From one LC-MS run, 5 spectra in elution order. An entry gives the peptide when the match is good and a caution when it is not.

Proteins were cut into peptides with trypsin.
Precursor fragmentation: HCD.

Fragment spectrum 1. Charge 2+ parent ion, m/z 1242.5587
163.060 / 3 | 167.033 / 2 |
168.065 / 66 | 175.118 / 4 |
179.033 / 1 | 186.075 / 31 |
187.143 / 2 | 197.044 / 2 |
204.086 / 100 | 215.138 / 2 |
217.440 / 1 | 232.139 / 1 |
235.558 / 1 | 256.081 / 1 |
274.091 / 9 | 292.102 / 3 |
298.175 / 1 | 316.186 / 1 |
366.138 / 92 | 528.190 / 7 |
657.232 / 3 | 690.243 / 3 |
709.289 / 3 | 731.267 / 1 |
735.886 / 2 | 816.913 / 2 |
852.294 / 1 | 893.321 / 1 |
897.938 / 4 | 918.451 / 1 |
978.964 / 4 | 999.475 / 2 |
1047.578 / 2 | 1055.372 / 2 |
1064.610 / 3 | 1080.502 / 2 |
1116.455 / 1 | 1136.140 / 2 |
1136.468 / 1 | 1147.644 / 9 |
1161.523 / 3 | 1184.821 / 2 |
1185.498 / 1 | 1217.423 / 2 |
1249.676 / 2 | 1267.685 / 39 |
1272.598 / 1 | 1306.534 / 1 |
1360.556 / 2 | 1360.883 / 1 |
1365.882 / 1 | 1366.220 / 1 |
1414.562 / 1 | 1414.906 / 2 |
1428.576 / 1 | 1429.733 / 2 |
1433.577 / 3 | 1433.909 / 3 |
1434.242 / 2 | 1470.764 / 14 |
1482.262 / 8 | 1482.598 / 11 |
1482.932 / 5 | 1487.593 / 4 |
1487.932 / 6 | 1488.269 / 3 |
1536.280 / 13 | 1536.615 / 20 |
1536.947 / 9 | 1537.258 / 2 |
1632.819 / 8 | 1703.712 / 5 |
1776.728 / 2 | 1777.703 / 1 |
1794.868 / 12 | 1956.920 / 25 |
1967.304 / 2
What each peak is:
175.118 y1
215.138 b2
316.186 b3
298.175 b3-H2O
187.143 a2
168.065 oxonium HexNAc-2H2O
186.075 oxonium HexNAc-H2O
204.086 oxonium HexNAc
366.138 oxonium HexHexNAc
528.190 oxonium Hex2HexNAc
735.886 Y2 2+
816.913 Y3 2+
897.938 Y4 2+
978.964 Y5 2+
1064.610 Y0
1267.685 Y1
1470.764 Y2
1632.819 Y3
1794.868 Y4
1956.920 Y5
Proposed peptide: TLTLFNVTR with an N-glycan of about 1420 Da, composition not settled (0.90)

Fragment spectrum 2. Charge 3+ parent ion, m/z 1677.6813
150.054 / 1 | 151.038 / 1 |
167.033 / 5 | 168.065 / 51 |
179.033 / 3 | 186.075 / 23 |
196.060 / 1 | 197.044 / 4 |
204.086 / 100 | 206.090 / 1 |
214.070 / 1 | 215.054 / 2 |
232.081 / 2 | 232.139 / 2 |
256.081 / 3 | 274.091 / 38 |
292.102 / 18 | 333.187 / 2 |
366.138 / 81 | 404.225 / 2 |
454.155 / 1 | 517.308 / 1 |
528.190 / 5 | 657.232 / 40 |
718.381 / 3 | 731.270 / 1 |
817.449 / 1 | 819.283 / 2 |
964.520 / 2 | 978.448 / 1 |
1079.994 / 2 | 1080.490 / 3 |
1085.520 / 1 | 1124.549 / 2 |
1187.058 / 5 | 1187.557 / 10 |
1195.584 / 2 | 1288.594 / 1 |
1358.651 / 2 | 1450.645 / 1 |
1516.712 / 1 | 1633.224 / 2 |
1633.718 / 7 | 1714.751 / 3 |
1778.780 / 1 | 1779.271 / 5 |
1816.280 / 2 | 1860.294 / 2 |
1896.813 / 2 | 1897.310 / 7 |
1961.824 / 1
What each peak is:
232.139 y2
333.187 y3
404.225 y4
517.308 y5
718.381 y7
817.449 y8
964.520 y9
1124.549 y10
1195.584 y11
1358.651 y12
1516.712 y14
978.448 y18 2+
168.065 oxonium HexNAc-2H2O
186.075 oxonium HexNAc-H2O
204.086 oxonium HexNAc
274.091 oxonium NeuAc-H2O
292.102 oxonium NeuAc
366.138 oxonium HexHexNAc
528.190 oxonium Hex2HexNAc
657.232 oxonium HexHexNAcNeuAc
1085.520 Y0 2+
1187.058 Y1 2+
1288.594 Y2 2+
1450.645 Y4 2+
1187.557 Y1 2+ isotope
Proposed peptide: ITPNNN[+2861.0001]GTYAC[+57.0215]FVSNLATGR (0.90)

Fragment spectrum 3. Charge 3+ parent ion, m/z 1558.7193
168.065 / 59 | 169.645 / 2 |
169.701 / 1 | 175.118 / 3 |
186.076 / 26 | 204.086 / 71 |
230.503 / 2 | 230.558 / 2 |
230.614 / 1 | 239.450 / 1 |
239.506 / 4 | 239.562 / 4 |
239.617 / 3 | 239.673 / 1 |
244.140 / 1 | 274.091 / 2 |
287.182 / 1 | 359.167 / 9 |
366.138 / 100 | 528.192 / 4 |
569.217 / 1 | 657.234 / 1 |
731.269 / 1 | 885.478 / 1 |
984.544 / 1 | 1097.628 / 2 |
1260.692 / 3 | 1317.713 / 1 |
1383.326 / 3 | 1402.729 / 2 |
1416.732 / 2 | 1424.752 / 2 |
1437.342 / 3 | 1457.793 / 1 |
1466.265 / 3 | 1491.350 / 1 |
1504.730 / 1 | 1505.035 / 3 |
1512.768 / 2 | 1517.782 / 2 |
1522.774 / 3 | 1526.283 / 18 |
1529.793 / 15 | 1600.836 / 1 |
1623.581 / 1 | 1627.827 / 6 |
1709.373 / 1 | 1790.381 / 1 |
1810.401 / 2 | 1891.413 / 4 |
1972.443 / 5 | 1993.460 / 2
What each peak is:
175.118 y1
244.140 b2
359.167 b3
885.478 b8
984.544 b9
1097.628 b10
1260.692 b11
1317.713 b12
1529.793 b14
1600.836 b15
1512.768 b14-NH3
168.065 oxonium HexNAc-2H2O
186.076 oxonium HexNAc-H2O
204.086 oxonium HexNAc
366.138 oxonium HexHexNAc
528.192 oxonium Hex2HexNAc
1424.752 Y0 2+
1526.283 Y1 2+
1627.827 Y2 2+
Proposed peptide: RSDSVILNVLYGPDAPTISPLN[+1825.6610]TSYR (0.90)

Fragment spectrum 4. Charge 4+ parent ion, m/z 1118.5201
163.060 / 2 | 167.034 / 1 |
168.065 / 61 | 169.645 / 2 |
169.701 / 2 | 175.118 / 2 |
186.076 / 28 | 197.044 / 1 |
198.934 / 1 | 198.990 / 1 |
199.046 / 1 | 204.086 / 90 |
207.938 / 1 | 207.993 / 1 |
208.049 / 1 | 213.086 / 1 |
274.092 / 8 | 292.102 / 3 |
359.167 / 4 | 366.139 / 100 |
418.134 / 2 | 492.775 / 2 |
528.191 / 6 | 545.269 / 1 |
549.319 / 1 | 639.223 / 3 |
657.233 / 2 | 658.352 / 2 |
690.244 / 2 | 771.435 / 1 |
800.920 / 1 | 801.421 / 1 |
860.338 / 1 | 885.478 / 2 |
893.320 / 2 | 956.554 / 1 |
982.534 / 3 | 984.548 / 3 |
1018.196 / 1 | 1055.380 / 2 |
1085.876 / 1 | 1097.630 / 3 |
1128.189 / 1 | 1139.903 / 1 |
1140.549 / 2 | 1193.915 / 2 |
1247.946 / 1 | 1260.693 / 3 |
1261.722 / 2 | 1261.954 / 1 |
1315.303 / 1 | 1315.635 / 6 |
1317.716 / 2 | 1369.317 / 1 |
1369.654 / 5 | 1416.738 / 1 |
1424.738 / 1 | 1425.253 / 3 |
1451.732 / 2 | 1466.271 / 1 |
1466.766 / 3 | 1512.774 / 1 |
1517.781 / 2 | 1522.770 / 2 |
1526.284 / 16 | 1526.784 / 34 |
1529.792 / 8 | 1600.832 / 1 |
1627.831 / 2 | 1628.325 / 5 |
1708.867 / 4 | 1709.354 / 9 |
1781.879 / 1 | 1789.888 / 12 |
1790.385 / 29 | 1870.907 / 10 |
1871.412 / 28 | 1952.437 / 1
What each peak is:
175.118 y1
359.167 b3
545.269 b5
658.352 b6
771.435 b7
885.478 b8
984.548 b9
492.775 b9 2+
1097.630 b10
549.319 b10 2+
1260.693 b11
1317.716 b12
1529.792 b14
1600.832 b15
800.920 b15 2+
1512.774 b14-NH3
956.554 a9
168.065 oxonium HexNAc-2H2O
186.076 oxonium HexNAc-H2O
204.086 oxonium HexNAc
366.139 oxonium HexHexNAc
528.191 oxonium Hex2HexNAc
1424.738 Y0 2+
1526.284 Y1 2+
1627.831 Y2 2+
1789.888 Y4 2+
1870.907 Y5 2+
213.086 int PD
801.421 b15 2+ isotope
1526.784 Y1 2+ isotope
1628.325 Y2 2+ isotope
1790.385 Y4 2+ isotope
1871.412 Y5 2+ isotope
Proposed peptide: RSDSVILNVLYGPDAPTISPLNTSYR, glycosylated (about 1623 Da of glycan, composition uncertain) (0.90)

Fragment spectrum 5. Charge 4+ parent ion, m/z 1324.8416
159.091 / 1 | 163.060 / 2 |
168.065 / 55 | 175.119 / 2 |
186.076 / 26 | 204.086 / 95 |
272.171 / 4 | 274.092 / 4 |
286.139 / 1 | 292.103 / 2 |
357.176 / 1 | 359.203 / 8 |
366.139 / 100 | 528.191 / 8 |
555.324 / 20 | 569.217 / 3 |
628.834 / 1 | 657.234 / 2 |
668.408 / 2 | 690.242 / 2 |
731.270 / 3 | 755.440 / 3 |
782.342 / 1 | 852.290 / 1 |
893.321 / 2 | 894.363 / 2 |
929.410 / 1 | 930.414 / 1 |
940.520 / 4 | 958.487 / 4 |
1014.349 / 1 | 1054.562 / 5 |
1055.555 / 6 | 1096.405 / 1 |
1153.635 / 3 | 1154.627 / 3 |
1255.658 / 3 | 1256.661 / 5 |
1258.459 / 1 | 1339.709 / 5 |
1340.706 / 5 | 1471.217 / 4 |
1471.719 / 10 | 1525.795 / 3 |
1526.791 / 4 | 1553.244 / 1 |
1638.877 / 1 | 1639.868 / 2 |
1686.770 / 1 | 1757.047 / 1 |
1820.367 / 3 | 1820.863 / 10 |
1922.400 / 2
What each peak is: none made
Proposed peptide: not identified